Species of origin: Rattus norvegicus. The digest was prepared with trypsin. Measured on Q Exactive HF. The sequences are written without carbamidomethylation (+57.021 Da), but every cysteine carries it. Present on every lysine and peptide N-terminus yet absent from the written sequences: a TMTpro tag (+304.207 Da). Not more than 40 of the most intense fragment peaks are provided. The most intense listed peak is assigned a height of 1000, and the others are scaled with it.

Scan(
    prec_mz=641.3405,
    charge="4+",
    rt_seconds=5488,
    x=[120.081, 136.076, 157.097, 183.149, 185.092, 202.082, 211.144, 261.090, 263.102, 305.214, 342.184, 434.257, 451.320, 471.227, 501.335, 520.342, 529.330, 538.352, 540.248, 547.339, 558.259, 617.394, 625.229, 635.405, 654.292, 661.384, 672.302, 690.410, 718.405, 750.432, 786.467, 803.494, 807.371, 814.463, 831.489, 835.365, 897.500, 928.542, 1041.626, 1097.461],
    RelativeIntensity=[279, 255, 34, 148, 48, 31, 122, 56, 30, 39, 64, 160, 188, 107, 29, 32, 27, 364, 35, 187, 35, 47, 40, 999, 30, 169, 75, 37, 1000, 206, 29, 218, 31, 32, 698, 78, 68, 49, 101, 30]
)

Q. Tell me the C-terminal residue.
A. Lysine, symbol K.

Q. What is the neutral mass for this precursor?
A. 2561.333 Da; that is (m/z − 1.00728) times 4.

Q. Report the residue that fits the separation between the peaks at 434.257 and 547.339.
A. The peaks are 113.082 apart, matching leucine or isoleucine (L/I) with residue mass 113.084.

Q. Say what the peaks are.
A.
m/z 451.320: y1 +K
m/z 538.352: y2 +S
m/z 635.405: y3 +P
m/z 750.432: y4 +D
m/z 897.500: y5 +F
m/z 434.257: b1 +E
m/z 547.339: b2 +L
m/z 661.384: b3 +N
m/z 718.405: b4 +G
m/z 831.489: b5 +L
m/z 928.542: b6 +P
m/z 1041.626: b7 +I
m/z 520.342: y2-H2O
m/z 617.394: y3-H2O
m/z 529.330: b2-H2O
m/z 814.463: b5-NH3
m/z 690.410: a4
m/z 803.494: a5
m/z 157.097: int(PS-CO)
m/z 183.149: int(LP-CO)
m/z 185.092: int(PS)
m/z 202.082: int(SN)
m/z 211.144: int(LP)
m/z 261.090: int(ME)
m/z 263.102: int(FD)
m/z 342.184: int(PIM)
m/z 471.227: int(PIME)
m/z 558.259: int(PIMES)
m/z 672.302: int(PIMESN)
m/z 120.081: F immonium
m/z 136.076: Y immonium
m/z 305.214: intact tag

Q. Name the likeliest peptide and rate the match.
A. ELNGLPIMESNYFDPSK 0.99

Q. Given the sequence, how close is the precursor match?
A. The theoretical m/z is 641.3406, which gives an error of -0.1 ppm.

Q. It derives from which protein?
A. NADH dehydrogenase [ubiquinone] 1 beta subcomplex subunit 11, mitochondrial (Ndufb11, A6JZT7), residues 128 to 144.

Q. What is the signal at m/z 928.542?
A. The peak at m/z 928.542 is b6: the first 6 residues (ELNGLP), charge 1+.

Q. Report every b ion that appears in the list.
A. b1, b2, b3, b4, b5, b6 and b7.